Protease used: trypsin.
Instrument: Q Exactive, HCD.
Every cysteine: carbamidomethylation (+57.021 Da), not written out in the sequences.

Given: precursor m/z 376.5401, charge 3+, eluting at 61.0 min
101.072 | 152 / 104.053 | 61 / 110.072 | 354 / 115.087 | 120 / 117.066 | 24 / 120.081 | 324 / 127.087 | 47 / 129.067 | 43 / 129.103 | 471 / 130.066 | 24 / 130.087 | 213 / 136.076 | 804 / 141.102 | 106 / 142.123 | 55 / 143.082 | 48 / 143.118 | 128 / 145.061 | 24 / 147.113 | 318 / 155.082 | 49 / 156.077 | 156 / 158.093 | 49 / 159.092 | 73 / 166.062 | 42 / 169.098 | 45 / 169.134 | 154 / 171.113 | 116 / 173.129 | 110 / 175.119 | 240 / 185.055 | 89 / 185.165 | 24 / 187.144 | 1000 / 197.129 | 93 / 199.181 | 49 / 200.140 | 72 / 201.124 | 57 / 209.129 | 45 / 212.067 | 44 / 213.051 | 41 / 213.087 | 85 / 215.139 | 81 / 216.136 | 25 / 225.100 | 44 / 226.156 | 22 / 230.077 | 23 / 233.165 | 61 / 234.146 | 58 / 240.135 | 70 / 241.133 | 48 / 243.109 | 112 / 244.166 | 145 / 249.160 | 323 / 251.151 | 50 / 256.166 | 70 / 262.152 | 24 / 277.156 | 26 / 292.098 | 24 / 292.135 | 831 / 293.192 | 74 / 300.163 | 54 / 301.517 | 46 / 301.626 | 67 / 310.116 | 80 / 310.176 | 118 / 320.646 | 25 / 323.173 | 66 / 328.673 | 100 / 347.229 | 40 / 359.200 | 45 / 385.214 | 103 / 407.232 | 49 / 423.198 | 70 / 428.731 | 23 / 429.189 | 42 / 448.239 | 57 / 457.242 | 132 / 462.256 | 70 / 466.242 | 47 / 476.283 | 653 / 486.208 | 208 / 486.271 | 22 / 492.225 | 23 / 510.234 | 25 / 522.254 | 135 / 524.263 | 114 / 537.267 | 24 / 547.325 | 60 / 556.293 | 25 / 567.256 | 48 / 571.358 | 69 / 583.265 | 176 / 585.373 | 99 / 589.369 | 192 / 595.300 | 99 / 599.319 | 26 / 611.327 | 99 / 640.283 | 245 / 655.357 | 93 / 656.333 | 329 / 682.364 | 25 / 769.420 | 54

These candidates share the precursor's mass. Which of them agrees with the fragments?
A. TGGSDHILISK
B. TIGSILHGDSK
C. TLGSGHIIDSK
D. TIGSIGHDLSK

Select D (TIGSIGHDLSK).

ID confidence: 99%
Annotation:
ion	m/z
y1 +K	147.113
y2 +S	234.146
y3 +L	347.229
y4 +D	462.256
y5 +H	599.319
y5++	300.163
y6 +G	656.333
y6++	328.673
y7 +I	769.420
y7++	385.214
y8++ +S	428.731
y9++ +G	457.242
b2 +TI	215.139
y1-H2O	129.103
y1-NH3	130.087
y2-H2O	216.136
y9-H2O++	448.239
b2-H2O	197.129
a2	187.144
a3	244.166
internal GHD	310.116
internal IGHD	423.198
imm. H	110.072